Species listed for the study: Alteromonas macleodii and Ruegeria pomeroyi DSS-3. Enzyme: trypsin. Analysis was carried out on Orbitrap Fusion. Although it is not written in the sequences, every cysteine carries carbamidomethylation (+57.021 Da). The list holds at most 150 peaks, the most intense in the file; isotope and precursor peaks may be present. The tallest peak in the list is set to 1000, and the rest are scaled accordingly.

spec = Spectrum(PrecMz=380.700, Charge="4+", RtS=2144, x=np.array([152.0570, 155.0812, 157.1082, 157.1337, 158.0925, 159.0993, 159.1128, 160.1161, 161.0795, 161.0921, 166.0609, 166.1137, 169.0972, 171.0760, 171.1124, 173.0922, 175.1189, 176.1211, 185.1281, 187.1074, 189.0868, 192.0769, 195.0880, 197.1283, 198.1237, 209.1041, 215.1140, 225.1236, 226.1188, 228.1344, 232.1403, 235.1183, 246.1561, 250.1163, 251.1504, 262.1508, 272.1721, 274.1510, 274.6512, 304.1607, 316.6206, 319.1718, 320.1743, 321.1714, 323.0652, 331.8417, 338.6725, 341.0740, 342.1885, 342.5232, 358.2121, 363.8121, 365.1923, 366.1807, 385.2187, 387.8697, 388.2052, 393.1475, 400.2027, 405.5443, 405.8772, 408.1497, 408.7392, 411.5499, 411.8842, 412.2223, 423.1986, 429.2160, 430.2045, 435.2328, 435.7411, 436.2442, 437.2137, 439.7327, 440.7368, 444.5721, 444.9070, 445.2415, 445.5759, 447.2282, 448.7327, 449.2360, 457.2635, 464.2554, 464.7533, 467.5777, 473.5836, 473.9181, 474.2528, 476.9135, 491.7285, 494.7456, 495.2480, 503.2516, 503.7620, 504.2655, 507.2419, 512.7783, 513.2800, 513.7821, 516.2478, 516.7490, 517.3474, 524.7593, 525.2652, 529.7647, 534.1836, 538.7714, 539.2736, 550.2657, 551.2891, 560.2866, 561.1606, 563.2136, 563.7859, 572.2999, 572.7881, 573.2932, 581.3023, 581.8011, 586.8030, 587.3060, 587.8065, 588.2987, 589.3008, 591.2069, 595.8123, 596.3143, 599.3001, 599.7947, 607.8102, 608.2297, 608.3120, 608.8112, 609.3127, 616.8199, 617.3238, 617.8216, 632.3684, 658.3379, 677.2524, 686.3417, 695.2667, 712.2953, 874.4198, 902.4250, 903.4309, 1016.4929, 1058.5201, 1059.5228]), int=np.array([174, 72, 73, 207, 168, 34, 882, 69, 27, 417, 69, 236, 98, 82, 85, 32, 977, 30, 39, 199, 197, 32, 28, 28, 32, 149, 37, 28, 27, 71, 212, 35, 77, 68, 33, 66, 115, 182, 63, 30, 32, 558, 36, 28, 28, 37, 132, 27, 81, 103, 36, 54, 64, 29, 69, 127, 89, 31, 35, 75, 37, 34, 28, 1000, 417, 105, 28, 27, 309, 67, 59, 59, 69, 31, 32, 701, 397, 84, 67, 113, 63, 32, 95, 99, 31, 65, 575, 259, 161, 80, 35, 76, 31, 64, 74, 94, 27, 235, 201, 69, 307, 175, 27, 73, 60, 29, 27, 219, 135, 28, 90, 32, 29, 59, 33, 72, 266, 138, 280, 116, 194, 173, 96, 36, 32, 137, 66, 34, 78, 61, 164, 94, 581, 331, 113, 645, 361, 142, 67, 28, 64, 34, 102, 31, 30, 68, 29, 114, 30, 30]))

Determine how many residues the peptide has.
Peptide length = 13 residues.

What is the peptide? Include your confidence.
1. TSVALSREESERR	99%

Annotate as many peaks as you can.
| m/z | ion |
|---|---|
| 157.1082 | y(1)-18 |
| 157.1337 | AL-28 internal |
| 158.0925 | y(1)-17 |
| 159.1128 | SV-28 internal |
| 160.1161 | SV-28 internal+i |
| 161.0921 | a(2) |
| 166.1137 | y(2)^2 |
| 169.0972 | SV-18 internal |
| 171.0760 | b(2)-18 |
| 171.1124 | VA internal |
| 175.1189 | y(1) |
| 176.1211 | y(1)+i |
| 185.1281 | AL internal |
| 187.1074 | SV internal |
| 189.0868 | b(2) |
| 226.1188 | y(5)^3 |
| 274.1510 | y(4)^2 |
| 274.6512 | y(4)^2+i |
| 338.6725 | y(5)^2 |
| 358.2121 | b(7)^2 |
| 387.8697 | y(9)^3 |
| 388.2052 | y(9)^3+i |
| 411.5499 | y(10)^3 |
| 411.8842 | y(10)^3+i |
| 412.2223 | y(10)^3+2i |
| 444.5721 | y(11)^3 |
| 444.9070 | y(11)^3+i |
| 445.2415 | y(11)^3+2i |
| 445.5759 | y(11)^3+3i |
| 473.5836 | y(12)^3 |
| 473.9181 | y(12)^3+i |
| 474.2528 | y(12)^3+2i |
| 516.2478 | y(8)-17^2 |
| 516.7490 | y(8)-17^2+i |
| 524.7593 | y(8)^2 |
| 525.2652 | y(8)^2+i |
| 572.2999 | y(9)-18^2 |
| 572.7881 | y(9)-17^2 |
| 573.2932 | y(9)-17^2+i |
| 581.3023 | y(9)^2 |
| 581.8011 | y(9)^2+i |
| 607.8102 | y(10)-18^2 |
| 608.3120 | y(10)-17^2 |
| 608.8112 | y(10)-17^2+i |
| 609.3127 | y(10)-17^2+2i |
| 616.8199 | y(10)^2 |
| 617.3238 | y(10)^2+i |
| 617.8216 | y(10)^2+2i |

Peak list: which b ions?
b2 and b7.

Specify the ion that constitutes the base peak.
Ion y(10)^3 is the peak at m/z 411.5499: the last 10 residues (ALSREESERR), charge 3+.

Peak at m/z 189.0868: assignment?
The peak at m/z 189.0868 belongs to b(2), i.e. the first 2 residues (TS), charge 1+.